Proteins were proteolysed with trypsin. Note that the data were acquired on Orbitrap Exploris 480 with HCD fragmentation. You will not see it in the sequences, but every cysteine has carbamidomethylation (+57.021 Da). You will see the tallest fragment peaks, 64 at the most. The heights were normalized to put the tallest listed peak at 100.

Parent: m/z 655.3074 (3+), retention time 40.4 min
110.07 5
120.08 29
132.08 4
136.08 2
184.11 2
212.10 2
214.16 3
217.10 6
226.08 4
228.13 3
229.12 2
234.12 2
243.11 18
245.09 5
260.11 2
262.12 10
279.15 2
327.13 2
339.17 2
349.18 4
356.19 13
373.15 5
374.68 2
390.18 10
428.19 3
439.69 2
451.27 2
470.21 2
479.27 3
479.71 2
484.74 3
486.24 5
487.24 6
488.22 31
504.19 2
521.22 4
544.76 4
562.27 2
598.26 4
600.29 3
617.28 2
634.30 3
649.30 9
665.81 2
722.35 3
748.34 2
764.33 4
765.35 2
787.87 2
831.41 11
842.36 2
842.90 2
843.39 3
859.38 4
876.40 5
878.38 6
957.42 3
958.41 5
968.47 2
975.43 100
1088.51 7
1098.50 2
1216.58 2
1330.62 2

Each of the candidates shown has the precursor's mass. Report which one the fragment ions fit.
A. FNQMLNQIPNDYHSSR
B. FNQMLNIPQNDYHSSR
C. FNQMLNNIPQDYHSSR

FNQMLNQIPNDYHSSR (A).

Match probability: 99%
Peak annotations: imm(H) = 110.07, imm(F) = 120.08, imm(Y) = 136.08, internal PN-CO = 184.11, internal PN = 212.10, internal LN = 228.13, a2 = 234.12, internal NQ = 243.11, b2-NH3 = 245.09, internal QM = 260.11, b2 = 262.12, internal PND = 327.13, y3 = 349.18, internal LNQ = 356.19, b3-NH3 = 373.15, b3 = 390.18, y7 2+ = 439.69, y8-NH3 2+ = 479.71, y4 = 486.24, internal NQML = 487.24, y8 2+ = 488.22, b4 = 521.22, y9 2+ = 544.76, b5-NH3 = 617.28, b5 = 634.30, y5 = 649.30, y11 2+ = 665.81, y12 2+ = 722.35, b6 = 748.34, y6 = 764.33, y13 2+ = 787.87, y14-H2O 2+ = 842.90, b7-NH3 = 859.38, b7 = 876.40, y7 = 878.38, y8-H2O = 957.42, y8-NH3 = 958.41, y8 = 975.43, y9 = 1088.51, y10 = 1216.58, y11 = 1330.62